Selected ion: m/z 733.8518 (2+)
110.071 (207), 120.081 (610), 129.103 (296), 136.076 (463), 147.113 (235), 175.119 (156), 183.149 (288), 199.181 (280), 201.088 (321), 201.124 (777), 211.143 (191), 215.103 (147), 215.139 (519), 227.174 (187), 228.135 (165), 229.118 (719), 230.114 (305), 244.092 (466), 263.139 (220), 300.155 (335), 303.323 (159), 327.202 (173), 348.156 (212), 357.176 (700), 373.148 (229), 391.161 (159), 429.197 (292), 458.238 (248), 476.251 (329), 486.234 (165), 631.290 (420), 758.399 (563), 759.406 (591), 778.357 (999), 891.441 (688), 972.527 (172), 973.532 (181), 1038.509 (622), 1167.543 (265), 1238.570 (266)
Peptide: DIAEFLFNNNNR [firm, 99%]
Mods: none
Calculated monoisotopic mass: 1465.6950 Da
Matched intensity: 45%
Bond coverage: 7 of 11
Precursor neutral mass: 1465.689 Da
Order taken from the database: D1-I2
Identified fragments: 120.081 immonium F, 175.119 y1, 201.088 int AE, 201.124 a2, 229.118 b2, 300.155 b3, 348.156 int AEF, 429.197 b4, 631.290 y5, 778.357 y6, 891.441 y7, 1038.509 y8, 1167.543 y9

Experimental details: Protease for the digest: trypsin. Peptide fragmentation: HCD.